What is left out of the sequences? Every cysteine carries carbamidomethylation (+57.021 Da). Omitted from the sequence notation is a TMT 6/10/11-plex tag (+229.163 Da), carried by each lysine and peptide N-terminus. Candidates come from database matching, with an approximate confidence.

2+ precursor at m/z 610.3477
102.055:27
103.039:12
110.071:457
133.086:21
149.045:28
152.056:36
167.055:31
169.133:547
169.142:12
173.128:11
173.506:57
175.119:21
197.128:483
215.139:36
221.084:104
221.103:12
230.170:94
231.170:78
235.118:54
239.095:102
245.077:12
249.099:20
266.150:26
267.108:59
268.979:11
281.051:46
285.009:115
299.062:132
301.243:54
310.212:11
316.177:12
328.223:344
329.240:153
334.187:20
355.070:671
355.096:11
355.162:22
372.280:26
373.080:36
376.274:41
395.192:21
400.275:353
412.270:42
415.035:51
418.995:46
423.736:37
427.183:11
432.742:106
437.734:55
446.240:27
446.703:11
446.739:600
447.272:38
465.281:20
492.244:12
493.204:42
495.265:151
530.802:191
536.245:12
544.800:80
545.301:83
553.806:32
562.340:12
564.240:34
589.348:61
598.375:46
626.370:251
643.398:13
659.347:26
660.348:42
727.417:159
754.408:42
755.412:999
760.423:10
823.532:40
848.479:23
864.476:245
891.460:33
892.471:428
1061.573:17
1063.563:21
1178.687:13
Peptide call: VAPEEHPVL (confidence 0.99)
Calculated mass: 1218.6811 Da
Order not shown by the fragments: P3-E4
Interpreted peaks:
102.06  imm E
110.07  imm H
169.13  internal-PV-CO
197.13  internal-PV
230.17  intact tag
231.17  y2
235.12  internal-HP
249.10  internal-EH-H2O
267.11  internal-EH
301.24  a1
310.21  y3-H2O
328.22  y3
329.24  b1
334.19  internal-HPV
372.28  a2
400.28  b2
427.18  internal-APEE
437.73  b6-H2O++
446.74  b6++
447.27  y4-H2O
465.28  y4
493.20  internal-PEEH
495.27  b7++
544.80  b8++
545.30  b8++ iso1
598.38  a4
626.37  b4
727.42  a5
755.41  b5
864.48  a6
891.46  y8
892.47  b6

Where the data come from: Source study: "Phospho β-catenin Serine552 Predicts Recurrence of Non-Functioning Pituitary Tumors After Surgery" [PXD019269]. The specimen is from Homo sapiens. Conditions of this sample: material: pituitary tumour tissue; clinical group: non-functioning pituitary tumour; extract: TiO2 phosphopeptide enrichment; tmt channels: non-invasive/non-recurrent (126), invasive (127, 129), recurrent (130); fraction: bRPLC fraction 5. For digestion, trypsin was used. Precursors were fragmented using HCD; instrument: LTQ Orbitrap.